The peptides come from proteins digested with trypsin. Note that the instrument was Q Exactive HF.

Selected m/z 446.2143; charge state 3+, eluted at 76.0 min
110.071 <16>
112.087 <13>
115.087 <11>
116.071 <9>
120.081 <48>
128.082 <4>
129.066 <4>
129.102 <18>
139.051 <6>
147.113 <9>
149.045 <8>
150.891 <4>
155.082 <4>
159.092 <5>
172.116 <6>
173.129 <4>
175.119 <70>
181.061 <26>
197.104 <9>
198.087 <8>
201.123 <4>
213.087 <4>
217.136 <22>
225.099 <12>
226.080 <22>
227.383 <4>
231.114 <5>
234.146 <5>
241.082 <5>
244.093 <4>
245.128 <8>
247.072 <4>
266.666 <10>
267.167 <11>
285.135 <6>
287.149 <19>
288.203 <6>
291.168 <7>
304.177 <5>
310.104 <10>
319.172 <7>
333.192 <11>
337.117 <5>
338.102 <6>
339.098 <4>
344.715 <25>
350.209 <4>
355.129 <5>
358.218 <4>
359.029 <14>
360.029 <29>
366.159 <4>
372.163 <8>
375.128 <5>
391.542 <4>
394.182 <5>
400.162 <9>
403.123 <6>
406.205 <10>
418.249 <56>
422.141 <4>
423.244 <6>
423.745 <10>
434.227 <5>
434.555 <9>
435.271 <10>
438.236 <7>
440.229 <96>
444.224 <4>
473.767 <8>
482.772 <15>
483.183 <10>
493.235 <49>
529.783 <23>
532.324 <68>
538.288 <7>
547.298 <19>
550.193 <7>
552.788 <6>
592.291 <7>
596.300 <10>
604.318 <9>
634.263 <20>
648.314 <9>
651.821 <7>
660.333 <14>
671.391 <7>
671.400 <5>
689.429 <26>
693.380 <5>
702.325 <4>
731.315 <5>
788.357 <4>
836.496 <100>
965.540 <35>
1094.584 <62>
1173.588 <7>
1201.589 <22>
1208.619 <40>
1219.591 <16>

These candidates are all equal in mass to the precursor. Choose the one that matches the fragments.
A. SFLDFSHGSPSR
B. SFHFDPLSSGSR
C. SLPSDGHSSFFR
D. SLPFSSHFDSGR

(B)
Matching the b and y ions to the spectrum gives 1 for A, 8 for B, 2 for C and 3 for D.

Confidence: 99%
Ions assigned:
110.071: Imm-H
112.087: Imm-R-17
120.081: Imm-F
175.119: y1
319.172: y3
366.159: b6^2
372.163: b3
406.205: y4
493.235: y5
634.263: b5
731.315: b6